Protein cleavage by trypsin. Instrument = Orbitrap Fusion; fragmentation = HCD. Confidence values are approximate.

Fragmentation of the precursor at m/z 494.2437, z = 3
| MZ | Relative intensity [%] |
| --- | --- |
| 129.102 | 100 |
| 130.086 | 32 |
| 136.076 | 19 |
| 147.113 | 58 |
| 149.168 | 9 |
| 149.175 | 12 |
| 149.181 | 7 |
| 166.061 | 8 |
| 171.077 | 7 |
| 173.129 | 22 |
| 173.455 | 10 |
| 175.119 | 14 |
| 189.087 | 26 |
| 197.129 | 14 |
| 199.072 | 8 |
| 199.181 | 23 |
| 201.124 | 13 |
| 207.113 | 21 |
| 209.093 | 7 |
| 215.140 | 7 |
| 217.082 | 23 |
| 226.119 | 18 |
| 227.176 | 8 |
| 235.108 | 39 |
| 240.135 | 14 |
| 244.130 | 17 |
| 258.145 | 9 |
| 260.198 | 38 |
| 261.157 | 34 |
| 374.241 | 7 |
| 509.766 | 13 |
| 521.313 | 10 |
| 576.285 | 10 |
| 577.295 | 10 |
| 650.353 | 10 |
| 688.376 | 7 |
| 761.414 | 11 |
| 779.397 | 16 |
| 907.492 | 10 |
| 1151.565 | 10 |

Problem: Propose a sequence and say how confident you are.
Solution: ISEN[Deamidated]EKEEFLNK
Match probability: 98%

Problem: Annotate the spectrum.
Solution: [(129.10, "y1-H2O"), (130.09, "y1-NH3"), (147.11, "y1"), (173.13, "a2"), (201.12, "b2"), (244.13, "y2-NH3"), (261.16, "y2"), (374.24, "y3"), (509.77, "y8-H2O(2+)"), (521.31, "y4"), (576.29, "y9(2+)"), (650.35, "y5"), (779.40, "y6"), (907.49, "y7"), (1151.57, "y9")]